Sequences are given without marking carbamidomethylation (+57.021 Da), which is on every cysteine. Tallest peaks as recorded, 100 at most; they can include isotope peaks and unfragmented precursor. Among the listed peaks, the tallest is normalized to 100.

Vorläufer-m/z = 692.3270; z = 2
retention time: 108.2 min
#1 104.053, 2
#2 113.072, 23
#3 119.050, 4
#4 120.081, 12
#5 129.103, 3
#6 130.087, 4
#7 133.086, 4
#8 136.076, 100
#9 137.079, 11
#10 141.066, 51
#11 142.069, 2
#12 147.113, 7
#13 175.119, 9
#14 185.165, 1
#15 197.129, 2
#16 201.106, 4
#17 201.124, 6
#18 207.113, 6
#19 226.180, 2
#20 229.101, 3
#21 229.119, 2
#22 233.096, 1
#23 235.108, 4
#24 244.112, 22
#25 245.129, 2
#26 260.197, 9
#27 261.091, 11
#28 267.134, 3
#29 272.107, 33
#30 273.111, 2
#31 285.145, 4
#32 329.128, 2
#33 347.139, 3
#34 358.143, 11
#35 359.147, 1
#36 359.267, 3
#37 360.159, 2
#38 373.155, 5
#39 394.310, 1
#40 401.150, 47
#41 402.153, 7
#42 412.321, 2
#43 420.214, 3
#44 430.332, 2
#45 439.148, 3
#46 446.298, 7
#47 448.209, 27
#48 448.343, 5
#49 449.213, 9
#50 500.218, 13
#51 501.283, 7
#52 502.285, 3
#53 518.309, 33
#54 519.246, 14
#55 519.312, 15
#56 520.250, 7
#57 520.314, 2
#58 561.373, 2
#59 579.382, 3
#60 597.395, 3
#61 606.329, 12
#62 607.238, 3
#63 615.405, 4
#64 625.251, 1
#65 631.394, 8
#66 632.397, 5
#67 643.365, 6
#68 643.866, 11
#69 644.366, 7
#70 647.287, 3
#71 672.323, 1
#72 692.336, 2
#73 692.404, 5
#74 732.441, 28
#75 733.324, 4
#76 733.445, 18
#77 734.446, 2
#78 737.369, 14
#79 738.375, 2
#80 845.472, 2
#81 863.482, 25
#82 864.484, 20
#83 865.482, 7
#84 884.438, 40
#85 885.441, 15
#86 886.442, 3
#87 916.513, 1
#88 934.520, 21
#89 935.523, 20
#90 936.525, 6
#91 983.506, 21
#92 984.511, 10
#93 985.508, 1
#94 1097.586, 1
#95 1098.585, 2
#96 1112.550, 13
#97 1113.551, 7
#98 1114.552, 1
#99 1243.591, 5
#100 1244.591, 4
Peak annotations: 147.113: y1 +K | 260.197: y2 +L | 359.267: y3 +V | 446.298: y4 +S | 606.329: y5 +C | 737.369: y6 +M | 884.438: y7 +F | 983.506: y8 +V | 1112.550: y9 +E | 1243.591: y10 +M | 141.066: b1 +[+43.0058]-P | 272.107: b2 +M | 401.150: b3 +E | 500.218: b4 +V | 647.287: b5 +F | 129.103: y1-H2O | 130.087: y1-NH3 | 113.072: a1 | 244.112: a2 | 373.155: a3 | 201.124: internal EV-CO | 229.119: internal EV | 233.096: internal ME-CO | 261.091: internal ME | 329.128: internal CSV-H2O | 347.139: internal CSV | 360.159: internal MEV | 439.148: internal FMC | 104.053: imm(M) | 120.081: imm(F) | 142.069: b1 iso1 | 273.111: b2 iso1 | 402.153: b3 iso1 | 738.375: y6 iso1 | 885.441: y7 iso1 | 886.442: y7 iso2 | 984.511: y8 iso1 | 985.508: y8 iso2 | 1113.551: y9 iso1 | 1114.552: y9 iso2 | 1244.591: y10 iso1
Rank 1: [+43.0058]-PMEVFMCSVLK (0.99)
Modified residues: carbamylation on the N-terminus | Monoisotopic mass: 1382.6397 Da | Error: -0.1 ppm | Species: Homo sapiens | Neutral mass: 1382.639 Da | Stretches of unproven order: none

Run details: The sample comes from Homo sapiens. Recorded for this sample: material: kidney tissue; method: LC-MS/MS, Q Exactive HF. Protease: trypsin. Note that fragmentation was by HCD.